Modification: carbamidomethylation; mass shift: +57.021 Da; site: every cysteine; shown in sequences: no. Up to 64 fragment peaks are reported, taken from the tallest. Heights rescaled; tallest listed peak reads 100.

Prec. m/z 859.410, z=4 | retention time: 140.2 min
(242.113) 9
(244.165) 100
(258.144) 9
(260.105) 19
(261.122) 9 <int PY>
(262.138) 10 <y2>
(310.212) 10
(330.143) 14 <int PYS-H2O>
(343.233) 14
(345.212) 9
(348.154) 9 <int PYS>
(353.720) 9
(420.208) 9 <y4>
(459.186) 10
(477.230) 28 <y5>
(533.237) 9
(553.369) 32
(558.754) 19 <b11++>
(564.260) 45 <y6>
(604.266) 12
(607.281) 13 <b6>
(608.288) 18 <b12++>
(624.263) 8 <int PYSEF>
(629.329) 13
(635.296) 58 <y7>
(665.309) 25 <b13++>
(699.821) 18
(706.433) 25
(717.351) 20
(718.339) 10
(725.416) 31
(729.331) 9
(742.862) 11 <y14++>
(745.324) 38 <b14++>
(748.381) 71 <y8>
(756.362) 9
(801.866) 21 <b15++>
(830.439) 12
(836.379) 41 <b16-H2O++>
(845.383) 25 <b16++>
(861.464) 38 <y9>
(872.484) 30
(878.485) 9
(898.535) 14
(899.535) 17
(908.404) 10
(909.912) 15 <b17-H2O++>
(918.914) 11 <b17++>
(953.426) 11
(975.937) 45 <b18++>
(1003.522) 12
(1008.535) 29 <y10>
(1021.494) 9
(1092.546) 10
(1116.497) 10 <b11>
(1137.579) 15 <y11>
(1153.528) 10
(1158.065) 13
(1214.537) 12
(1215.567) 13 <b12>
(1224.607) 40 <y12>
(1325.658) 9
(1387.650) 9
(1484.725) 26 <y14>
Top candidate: PSHAVDAHTAEVNCLSFNPYSEFILASGSADK [99%]
PTMs: only the fixed ones
Molecular formula: C150H224N40O51S
Matched intensity: 56%
Cleavages seen: 19 of 31
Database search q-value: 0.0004
Protein: RB binding protein 7, chromatin remodeling factor (RBBP7, A0A671U9T2)

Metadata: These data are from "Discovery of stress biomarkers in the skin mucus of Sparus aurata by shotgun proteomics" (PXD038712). Species of origin: Sparus aurata. Experimental condition: material: skin mucus; treatment: repeated net-handling. Protease for the digest: trypsin. Instrument for these spectra: Q Exactive.